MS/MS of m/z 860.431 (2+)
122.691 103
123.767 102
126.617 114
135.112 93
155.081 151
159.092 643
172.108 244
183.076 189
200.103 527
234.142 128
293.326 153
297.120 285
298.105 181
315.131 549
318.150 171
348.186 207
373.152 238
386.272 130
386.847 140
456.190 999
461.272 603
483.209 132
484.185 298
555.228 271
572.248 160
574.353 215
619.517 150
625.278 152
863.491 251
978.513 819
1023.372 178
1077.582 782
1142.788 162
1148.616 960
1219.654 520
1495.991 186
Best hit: QADWAAVDSTTLLNSK [0.99]
Modifications: none | Share of listed intensity explained: 73% | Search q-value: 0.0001 | Protein match: Uncharacterized protein LOC113499007 (LOC113499007, A0A7E5W3B1) | Location: 178-193 | Protein's organism: Trichoplusia ni | Observed mass: 1718.847 Da | Order taken from the database: Q1-A2, S9-T11, S15-K16
Labelled peaks:
122.691 103 unknown
123.767 102 unknown
126.617 114 unknown
135.112 93 unknown
155.081 151 unknown
159.092 643 imm. W
172.108 244 a2
183.076 189 b2-NH3
200.103 527 b2
234.142 128 y2
293.326 153 unknown
297.120 285 b3-H2O
298.105 181 b3-NH3
315.131 549 b3
318.150 171 unknown
348.186 207 y3
373.152 238 int(ADW)
386.272 130 unknown
386.847 140 unknown
456.190 999 unknown
461.272 603 y4
483.209 132 unknown
484.185 298 b4-NH3
555.228 271 b5-NH3
572.248 160 b5
574.353 215 y5
619.517 150 unknown
625.278 152 b6-H2O
863.491 251 y8
978.513 819 y9
1023.372 178 unknown
1077.582 782 y10
1142.788 162 unknown
1148.616 960 y11
1219.654 520 y12
1495.991 186 unknown

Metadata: The study covers Spodoptera frugiperda and Trichoplusia ni. Sample conditions: strain: High Five; material: cells; extract: tryptic peptides, high pH reversed-phase prefractionated; method: MaxQuant Andromeda peak list, HCD FTMS. Digest: trypsin. Multiply charged fragments may be listed at their singly charged m/z, since the data were charge-deconvoluted.